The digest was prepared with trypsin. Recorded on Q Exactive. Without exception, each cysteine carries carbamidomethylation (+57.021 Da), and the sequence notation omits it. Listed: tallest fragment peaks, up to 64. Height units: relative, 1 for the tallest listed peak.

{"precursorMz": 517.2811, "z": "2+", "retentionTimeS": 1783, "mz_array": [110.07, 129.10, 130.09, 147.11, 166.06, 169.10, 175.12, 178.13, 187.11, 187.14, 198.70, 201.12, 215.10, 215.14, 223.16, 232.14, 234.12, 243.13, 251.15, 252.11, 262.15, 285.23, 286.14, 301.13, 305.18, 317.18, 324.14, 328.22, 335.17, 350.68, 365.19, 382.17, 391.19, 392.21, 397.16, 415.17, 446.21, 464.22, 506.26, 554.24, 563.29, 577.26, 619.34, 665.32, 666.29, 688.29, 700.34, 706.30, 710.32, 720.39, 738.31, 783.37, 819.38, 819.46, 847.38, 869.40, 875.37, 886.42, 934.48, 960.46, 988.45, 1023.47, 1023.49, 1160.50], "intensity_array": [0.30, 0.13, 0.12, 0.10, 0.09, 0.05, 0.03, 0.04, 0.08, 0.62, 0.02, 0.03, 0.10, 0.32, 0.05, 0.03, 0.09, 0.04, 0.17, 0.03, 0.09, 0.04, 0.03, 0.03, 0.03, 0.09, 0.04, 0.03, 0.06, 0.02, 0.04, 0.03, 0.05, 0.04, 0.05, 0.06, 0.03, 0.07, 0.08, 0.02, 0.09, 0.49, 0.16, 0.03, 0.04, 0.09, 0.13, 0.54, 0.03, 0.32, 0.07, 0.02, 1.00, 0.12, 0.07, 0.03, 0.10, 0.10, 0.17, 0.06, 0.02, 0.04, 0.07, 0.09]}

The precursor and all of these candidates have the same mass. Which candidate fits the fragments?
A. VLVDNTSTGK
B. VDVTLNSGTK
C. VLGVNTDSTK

Choice B (VDVTLNSGTK). In terms of matched b and y ions, the counts are 4 for A, 9 for B and 3 for C.

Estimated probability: 0.99
Explained peaks:
129.10 → y(1)-H2O
130.09 → y(1)-NH3
147.11 → y(1)
187.11 → a(2)
215.10 → b(2)
305.18 → y(3)
392.21 → y(4)
506.26 → y(5)
619.34 → y(6)
720.39 → y(7)
819.46 → y(8)
934.48 → y(9)
Probably co-isolated: LHNYHWHVEGMK/3 at m/z 517.58, with b(2) 251.15, y(3) 335.17, b(3) 365.19, y(4) 464.22, y(5) 563.29, b(5) 665.32, y(6) 700.34, y(7) 886.42, b(7) 988.45, y(8) 1023.49